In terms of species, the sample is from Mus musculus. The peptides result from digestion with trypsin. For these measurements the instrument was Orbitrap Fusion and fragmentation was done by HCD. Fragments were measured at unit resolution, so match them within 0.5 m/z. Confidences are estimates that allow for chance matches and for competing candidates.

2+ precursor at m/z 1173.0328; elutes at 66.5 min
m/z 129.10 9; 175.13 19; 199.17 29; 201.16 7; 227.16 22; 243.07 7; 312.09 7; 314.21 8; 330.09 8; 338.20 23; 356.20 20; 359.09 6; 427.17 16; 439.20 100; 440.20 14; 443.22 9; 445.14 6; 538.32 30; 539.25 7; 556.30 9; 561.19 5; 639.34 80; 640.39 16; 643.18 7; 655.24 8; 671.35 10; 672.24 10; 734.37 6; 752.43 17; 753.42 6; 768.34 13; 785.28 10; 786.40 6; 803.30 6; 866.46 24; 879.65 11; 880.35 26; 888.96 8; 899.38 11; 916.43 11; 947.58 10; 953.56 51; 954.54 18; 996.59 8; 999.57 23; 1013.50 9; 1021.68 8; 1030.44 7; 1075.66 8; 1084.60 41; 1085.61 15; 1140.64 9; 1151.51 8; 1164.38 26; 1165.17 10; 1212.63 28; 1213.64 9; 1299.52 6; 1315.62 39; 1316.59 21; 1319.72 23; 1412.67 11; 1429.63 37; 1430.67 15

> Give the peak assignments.
175.13 = y1, 439.20 = y3, 639.34 = y5, 752.43 = y6, 866.46 = y7, 953.56 = y8, 1084.60 = y9, 1212.63 = y10, 1315.62 = y11, 1429.63 = y12, 227.16 = b2, 356.20 = b3, 427.17 = b4, 556.30 = b5, 671.35 = b6, 785.28 = b7, 916.43 = b8, 1030.44 = b9, 734.37 = y6-H2O, 1412.67 = y12-NH3, 768.34 = b7-NH3, 899.38 = b8-NH3, 1013.50 = b9-NH3, 199.17 = a2, 338.20 = y2 or b3-H2O, 538.32 = y4 or b5-H2O, 440.20 = y3 isotope, 640.39 = y5 isotope, 753.42 = y6 isotope, 954.54 = y8 isotope, 1085.61 = y9 isotope, 1213.64 = y10 isotope, 1316.59 = y11 isotope, 1430.67 = y12 isotope

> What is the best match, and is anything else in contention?
LIEAEDNMNCQMSNITVTYR (0.99)

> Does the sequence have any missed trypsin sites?
None present.

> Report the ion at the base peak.
m/z 439.20 is y3: the last 3 residues (TYR), charge 1+.